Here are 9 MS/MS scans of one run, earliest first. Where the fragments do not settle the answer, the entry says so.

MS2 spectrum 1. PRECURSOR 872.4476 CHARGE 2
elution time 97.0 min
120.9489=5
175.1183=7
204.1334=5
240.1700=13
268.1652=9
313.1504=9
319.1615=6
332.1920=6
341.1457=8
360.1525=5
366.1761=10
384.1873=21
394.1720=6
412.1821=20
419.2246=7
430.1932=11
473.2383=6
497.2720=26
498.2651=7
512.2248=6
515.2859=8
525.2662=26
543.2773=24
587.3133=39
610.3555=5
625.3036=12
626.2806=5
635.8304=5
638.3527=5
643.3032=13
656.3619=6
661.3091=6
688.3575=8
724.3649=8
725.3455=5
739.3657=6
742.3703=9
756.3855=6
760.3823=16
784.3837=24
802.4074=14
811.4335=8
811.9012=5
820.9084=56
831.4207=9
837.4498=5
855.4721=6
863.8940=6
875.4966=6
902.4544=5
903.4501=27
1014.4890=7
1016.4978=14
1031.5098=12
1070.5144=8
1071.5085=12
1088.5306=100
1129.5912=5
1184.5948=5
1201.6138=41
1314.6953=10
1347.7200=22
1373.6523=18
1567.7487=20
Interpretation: S[+27.9949]AATALIGQTNTPASGGAK
Match confidence: 0.55
Alternatives: SAAT[+27.9949]ALIGQTNTPASGGAK, 0.35
Annotated peaks under the best match: y4 = 332.1920 | y5 = 419.2246 | y7 = 587.3133 | y8 = 688.3575 | y9 = 802.4074 | y10 = 903.4501 | y11 = 1031.5098 | y12 = 1088.5306 | y13 = 1201.6138 | y14 = 1314.6953 | b5 = 430.1932 | b6 = 543.2773 | b7 = 656.3619 | y6-17 = 473.2383 | y9-18 = 784.3837 | y11-17 = 1014.4890 | y12-18 = 1070.5144 | y12-17 = 1071.5085 | y13-17 = 1184.5948 | b4-18 = 341.1457 | b5-18 = 412.1821 | b6-18 = 525.2662 | b7-18 = 638.3527 | int(NTP) = 313.1504 | int(NTPA) = 384.1873

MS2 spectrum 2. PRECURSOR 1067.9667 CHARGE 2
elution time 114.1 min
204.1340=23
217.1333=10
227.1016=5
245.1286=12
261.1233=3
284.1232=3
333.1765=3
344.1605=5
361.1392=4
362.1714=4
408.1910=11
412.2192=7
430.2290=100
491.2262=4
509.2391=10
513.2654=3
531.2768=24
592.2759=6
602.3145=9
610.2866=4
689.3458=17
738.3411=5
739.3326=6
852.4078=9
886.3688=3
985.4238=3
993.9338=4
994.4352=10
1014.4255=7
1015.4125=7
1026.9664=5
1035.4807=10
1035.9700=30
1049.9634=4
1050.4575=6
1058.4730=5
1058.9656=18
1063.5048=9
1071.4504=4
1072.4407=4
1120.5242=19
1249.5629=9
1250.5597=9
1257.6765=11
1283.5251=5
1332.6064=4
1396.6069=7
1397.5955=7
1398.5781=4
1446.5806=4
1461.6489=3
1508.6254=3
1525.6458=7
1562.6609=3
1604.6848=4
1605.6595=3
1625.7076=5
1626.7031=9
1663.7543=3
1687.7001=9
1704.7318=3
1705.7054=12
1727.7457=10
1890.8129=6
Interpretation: FPYTTQ[+0.9840]M[+15.9949]EGPNYSATPEGK
Match confidence: 0.99
Alternatives: n/a
Chemical formula: C94H135N21O34S | Error: -0.6 ppm | Matched intensity: 84% | Bonds covered: 16 of 18 | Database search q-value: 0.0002
Annotated peaks: y2 = 204.1340 | y3 = 333.1765 | y4 = 430.2290 | y5 = 531.2768 | y6 = 602.3145 | y7 = 689.3458 | y8 = 852.4078 | y10 = 1063.5048 | y11 = 1120.5242 | y12 = 1249.5629 | y13 = 1396.6069 | y14 = 1525.6458 | y15 = 1626.7031 | y16 = 1727.7457 | y17 = 1890.8129 | y18^2+ = 994.4352 | b2 = 245.1286 | b3 = 408.1910 | b4 = 509.2391 | b5 = 610.2866 | b6 = 739.3326 | b7 = 886.3688 | b8 = 1015.4125 | b9 = 1072.4407 | b11 = 1283.5251 | b12 = 1446.5806 | b15 = 1705.7054 | y4-18 = 412.2192 | y5-18 = 513.2654 | y13-64 = 1332.6064 | y14-64 = 1461.6489 | y14-17 = 1508.6254 | y16-64 = 1663.7543 | y18-18^2+ = 985.4238 | b4-18 = 491.2262 | b5-18 = 592.2759 | b15-18 = 1687.7001 | a2 = 217.1333 | precursor-64^2+ = 1035.9700 | precursor-18^2+ = 1058.9656 | int(PE) = 227.1016 | int(PY) = 261.1233 | int(EGP) = 284.1232 | int(PYT-18) = 344.1605 | int(PYT) = 362.1714 | y12 M+1 = 1250.5597

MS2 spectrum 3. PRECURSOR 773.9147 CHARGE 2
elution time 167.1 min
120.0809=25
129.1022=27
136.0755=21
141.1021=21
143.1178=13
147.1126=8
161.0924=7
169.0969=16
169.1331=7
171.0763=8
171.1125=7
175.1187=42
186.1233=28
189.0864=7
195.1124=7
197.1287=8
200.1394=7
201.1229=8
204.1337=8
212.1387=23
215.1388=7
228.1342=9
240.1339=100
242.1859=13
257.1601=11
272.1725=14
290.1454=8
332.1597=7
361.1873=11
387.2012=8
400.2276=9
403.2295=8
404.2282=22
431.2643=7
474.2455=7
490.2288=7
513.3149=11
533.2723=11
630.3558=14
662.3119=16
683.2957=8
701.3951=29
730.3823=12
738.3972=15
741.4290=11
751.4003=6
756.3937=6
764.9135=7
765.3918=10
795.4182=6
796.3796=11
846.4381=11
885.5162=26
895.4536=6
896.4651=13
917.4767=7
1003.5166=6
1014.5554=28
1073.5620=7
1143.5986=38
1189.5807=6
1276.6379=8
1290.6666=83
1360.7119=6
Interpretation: AK[+57.0215]FEELAANLIDR
Match confidence: 0.45
Alternatives: [+57.0215]-AKFEELAANLIDR, 0.25
Annotated peaks under the best match: y1 = 175.1187 | y2 = 290.1454 | y3 = 403.2295 | y5 = 630.3558 | y6 = 701.3951 | y8 = 885.5162 | y9 = 1014.5554 | y10 = 1143.5986 | y11 = 1290.6666 | y12^2+ = 738.3972 | b2 = 257.1601 | b3 = 404.2282 | b4 = 533.2723 | b5 = 662.3119 | b7 = 846.4381 | b8 = 917.4767 | b2-17 = 240.1339 | b3-17 = 387.2012 | precursor-18^2+ = 764.9135 | int(NL-28) = 200.1394 | int(NL) = 228.1342 | immonium F = 120.0809

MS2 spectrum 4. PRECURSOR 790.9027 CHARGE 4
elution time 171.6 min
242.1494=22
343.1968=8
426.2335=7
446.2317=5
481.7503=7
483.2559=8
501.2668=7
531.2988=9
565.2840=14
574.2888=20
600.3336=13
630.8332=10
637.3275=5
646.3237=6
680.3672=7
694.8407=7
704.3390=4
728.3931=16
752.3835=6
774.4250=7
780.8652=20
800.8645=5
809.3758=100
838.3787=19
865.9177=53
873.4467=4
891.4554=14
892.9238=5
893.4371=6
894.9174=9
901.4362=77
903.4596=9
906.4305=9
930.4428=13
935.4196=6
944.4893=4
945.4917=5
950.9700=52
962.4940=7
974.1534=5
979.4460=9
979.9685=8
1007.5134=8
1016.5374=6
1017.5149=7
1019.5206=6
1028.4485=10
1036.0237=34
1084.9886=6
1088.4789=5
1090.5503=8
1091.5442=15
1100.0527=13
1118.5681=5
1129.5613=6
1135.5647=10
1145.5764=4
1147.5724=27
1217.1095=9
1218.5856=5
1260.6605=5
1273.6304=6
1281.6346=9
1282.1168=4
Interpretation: [+57.0215]-ALTTGVQYAQGLVALGGDDEQLEKDNNKR
Match confidence: 0.65
Alternatives: n/a
Annotated peaks: y4 = 531.2988 | y5 = 646.3237 | y6 = 774.4250 | y7 = 903.4596 | y8 = 1016.5374 | y10^2+ = 637.3275 | y11^2+ = 694.8407 | y13^2+ = 780.8652 | y14^2+ = 809.3758 | y15^2+ = 865.9177 | y16^2+ = 901.4362 | y17^2+ = 950.9700 | y18^2+ = 1007.5134 | y19^2+ = 1036.0237 | y20^2+ = 1100.0527 | y21^2+ = 1135.5647 | y22^2+ = 1217.1095 | b2 = 242.1494 | b3 = 343.1968 | b5 = 501.2668 | b6 = 600.3336 | b7 = 728.3931 | b8 = 891.4554 | b9 = 962.4940 | b10 = 1090.5503 | b11 = 1147.5724 | b12 = 1260.6605 | y14-17^2+ = 800.8645 | y16-17^2+ = 892.9238 | y20-17^2+ = 1091.5442 | b4-18 = 426.2335 | b5-18 = 483.2559 | b8-18 = 873.4467 | b9-18 = 944.4893 | b11-18 = 1129.5613 | b9-18 M+1 = 945.4917

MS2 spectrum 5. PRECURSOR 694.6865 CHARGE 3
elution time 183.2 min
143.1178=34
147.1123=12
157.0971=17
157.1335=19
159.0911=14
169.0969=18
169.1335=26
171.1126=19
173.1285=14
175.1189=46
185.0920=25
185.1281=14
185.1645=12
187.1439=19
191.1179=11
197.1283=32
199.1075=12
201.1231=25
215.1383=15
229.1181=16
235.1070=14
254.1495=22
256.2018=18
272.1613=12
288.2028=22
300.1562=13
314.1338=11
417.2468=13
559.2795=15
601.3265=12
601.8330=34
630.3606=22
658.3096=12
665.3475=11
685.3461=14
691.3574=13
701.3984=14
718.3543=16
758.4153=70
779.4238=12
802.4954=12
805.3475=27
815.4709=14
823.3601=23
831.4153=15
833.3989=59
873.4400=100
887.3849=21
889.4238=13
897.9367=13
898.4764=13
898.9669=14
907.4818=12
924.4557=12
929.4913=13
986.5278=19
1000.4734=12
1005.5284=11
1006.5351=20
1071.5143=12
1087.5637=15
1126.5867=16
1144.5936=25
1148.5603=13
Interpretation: FAM[+15.9949]N[+0.9840]GALTIGTLDGANVEIR at M+2
Match confidence: 0.90
Alternatives: n/a
Chemical formula: C89H146N24O31S | Matched intensity: 36% | Bonds covered: 11 of 19
Annotated peaks: y1 = 175.1189 | y2 = 288.2028 | y3 = 417.2468 | y5 = 630.3606 | y6 = 701.3984 | y7 = 758.4153 | y8 = 873.4400 | y9 = 986.5278 | y10 = 1087.5637 | y11 = 1144.5936 | b8 = 823.3601 | y11-18 = 1126.5867 | b8-18 = 805.3475 | a2 = 191.1179 | int(TIG-18) = 254.1495 | int(TIG) = 272.1613

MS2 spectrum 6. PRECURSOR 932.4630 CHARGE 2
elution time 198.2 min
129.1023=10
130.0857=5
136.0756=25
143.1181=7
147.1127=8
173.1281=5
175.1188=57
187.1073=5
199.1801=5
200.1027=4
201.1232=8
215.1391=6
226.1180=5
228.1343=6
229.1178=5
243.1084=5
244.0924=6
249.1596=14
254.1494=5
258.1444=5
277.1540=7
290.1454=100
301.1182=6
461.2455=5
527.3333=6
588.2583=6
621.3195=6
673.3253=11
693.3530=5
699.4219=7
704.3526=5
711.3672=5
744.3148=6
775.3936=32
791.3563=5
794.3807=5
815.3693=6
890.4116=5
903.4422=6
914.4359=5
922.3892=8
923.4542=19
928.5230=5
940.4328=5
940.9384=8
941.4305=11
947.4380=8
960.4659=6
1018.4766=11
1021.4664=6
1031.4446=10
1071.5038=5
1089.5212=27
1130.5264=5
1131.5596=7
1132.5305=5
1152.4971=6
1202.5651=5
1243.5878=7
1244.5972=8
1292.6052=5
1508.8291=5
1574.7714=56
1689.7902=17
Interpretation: unknown

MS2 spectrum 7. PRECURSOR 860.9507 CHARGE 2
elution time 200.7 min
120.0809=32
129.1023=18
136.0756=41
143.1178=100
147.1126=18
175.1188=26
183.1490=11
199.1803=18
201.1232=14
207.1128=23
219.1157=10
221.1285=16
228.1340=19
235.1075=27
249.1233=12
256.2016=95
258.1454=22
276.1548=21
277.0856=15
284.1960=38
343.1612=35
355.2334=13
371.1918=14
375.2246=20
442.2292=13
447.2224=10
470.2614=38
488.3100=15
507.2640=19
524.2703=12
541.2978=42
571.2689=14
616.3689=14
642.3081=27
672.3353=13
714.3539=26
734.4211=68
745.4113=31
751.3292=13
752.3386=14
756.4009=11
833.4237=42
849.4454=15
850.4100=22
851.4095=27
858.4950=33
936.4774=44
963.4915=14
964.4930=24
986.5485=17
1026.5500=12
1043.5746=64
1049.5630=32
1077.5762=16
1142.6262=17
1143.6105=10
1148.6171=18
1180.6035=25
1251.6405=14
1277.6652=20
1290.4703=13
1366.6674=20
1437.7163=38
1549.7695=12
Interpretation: [+57.0215]-LLADAMLSDPTLFTR
Match confidence: 0.70
Alternatives: n/a
Annotated peaks: y1 = 175.1188 | y6 = 734.4211 | y7 = 849.4454 | y8 = 936.4774 | y9 = 1049.5630 | y10 = 1180.6035 | y11 = 1251.6405 | y12 = 1366.6674 | y13 = 1437.7163 | b2 = 284.1960 | b3 = 355.2334 | b4 = 470.2614 | b5 = 541.2978 | b6 = 672.3353 | a1 = 143.1178 | a2 = 256.2016 | int(LS) = 201.1232 | int(FT-28) = 221.1285 | int(FT) = 249.1233 | int(LADA) = 371.1918 | immonium F = 120.0809

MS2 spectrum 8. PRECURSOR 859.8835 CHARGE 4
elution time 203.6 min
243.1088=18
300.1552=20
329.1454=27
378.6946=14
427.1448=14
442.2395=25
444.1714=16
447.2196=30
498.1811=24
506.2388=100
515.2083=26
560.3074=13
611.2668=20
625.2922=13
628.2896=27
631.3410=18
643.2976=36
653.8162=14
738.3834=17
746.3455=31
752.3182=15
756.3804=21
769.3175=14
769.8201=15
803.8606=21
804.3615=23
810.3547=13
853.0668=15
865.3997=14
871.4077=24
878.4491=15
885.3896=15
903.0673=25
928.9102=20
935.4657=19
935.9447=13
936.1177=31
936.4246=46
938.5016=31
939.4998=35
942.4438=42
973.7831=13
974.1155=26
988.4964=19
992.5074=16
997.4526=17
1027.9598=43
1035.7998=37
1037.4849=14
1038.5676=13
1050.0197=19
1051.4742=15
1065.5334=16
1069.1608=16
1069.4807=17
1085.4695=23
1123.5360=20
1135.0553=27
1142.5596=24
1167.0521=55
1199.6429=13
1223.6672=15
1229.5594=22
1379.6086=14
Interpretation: DNVDALVDYMKDPTSYDGEYSIADLHPSM[+15.9949]R at M+3
Match confidence: 0.95
Alternatives: DNVDALVDYMKDPTSYDGEYSIADLHP[+15.9949]SMR at M+3, 0.05
Chemical formula: C147H221N37O54S2 | Matched intensity: 55% | Bonds covered: 18 of 29 | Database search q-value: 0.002
Annotated peaks under the best match: y4 = 506.2388 | y5 = 643.2976 | y6 = 756.3804 | y6^2+ = 378.6946 | y7 = 871.4077 | y8 = 942.4438 | y10 = 1142.5596 | y13^2+ = 746.3455 | y14^2+ = 803.8606 | y15^2+ = 885.3896 | y16^2+ = 928.9102 | y18^2+ = 1027.9598 | y19^2+ = 1085.4695 | y21^3+ = 810.3547 | y23^3+ = 903.0673 | y25^3+ = 973.7831 | y26^3+ = 997.4526 | y27^3+ = 1035.7998 | b3 = 329.1454 | b4 = 444.1714 | b5 = 515.2083 | b6 = 628.2896 | b12 = 1379.6086 | y4-64 = 442.2395 | y5-18 = 625.2922 | y8-64 = 878.4491 | b4-17 = 427.1448 | b5-17 = 498.1811 | b6-17 = 611.2668 | int(DAL) = 300.1552 | y14^2+ M+1 = 804.3615 | y25^3+ M+1 = 974.1155

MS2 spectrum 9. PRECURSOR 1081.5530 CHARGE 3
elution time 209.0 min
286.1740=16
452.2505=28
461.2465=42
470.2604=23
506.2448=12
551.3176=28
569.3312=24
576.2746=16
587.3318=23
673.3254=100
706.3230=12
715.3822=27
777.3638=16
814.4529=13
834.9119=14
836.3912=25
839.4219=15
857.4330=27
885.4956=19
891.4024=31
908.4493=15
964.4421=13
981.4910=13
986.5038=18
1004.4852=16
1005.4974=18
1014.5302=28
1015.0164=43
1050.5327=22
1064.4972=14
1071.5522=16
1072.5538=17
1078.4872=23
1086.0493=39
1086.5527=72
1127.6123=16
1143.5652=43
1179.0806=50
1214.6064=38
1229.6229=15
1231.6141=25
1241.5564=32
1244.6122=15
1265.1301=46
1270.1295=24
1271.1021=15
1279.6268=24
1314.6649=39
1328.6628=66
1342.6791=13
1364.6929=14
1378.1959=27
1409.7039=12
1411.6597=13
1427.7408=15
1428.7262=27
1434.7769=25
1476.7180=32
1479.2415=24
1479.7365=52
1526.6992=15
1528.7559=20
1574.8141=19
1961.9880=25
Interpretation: unidentified

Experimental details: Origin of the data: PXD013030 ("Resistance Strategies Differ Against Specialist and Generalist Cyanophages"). Experimental condition: organism: Synechococcus; treatment: cyanophage infection. Protease for the digest: trypsin. Spectra from Q Exactive, fragmentation method HCD.